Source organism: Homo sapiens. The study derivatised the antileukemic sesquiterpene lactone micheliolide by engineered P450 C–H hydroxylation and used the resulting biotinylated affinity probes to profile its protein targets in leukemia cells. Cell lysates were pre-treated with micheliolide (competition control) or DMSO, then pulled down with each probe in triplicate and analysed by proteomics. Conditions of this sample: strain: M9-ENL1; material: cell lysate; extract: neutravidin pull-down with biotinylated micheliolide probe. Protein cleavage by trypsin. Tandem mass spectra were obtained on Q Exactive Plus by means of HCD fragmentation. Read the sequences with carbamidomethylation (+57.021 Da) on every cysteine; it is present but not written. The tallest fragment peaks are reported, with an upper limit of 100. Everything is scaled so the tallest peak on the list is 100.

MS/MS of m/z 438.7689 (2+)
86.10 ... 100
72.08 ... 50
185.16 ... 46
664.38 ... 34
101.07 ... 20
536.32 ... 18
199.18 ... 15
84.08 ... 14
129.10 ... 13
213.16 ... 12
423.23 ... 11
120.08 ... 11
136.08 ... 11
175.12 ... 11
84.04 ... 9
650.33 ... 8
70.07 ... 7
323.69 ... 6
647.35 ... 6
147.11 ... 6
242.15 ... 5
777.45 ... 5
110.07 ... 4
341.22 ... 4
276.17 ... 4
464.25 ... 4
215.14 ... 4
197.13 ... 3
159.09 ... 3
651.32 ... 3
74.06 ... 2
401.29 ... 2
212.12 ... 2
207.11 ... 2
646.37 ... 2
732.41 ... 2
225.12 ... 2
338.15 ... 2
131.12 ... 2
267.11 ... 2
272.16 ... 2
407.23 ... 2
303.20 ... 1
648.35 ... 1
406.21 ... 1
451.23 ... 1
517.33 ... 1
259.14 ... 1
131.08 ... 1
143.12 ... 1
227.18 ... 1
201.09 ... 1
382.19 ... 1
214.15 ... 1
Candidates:
  VLQLFTR | almost certain
Formula: C41H69N11O10
Matched intensity: 75%
Protein: Condensin complex subunit 1 (NCAPD2, Q15021)
Location: 384-390
Precursor neutral mass: 875.523 Da
Residues whose order the peaks leave open: none
Ions assigned:
175.12: y1 +R
276.17: y2 +T
423.23: y3 +F
536.32: y4 +L
664.38: y5 +Q
777.45: y6 +L
213.16: b2 +VL
341.22: b3 +Q
259.14: y2-NH3
406.21: y3-NH3
646.37: y5-H2O
647.35: y5-NH3
323.69: y5-H2O²⁺
185.16: a2
214.15: internal LQ-CO
242.15: internal LQ
72.08: V immonium
74.06: T immonium
84.04: Q-NH3 immonium
86.10: L/I immonium
101.07: Q immonium
120.08: F immonium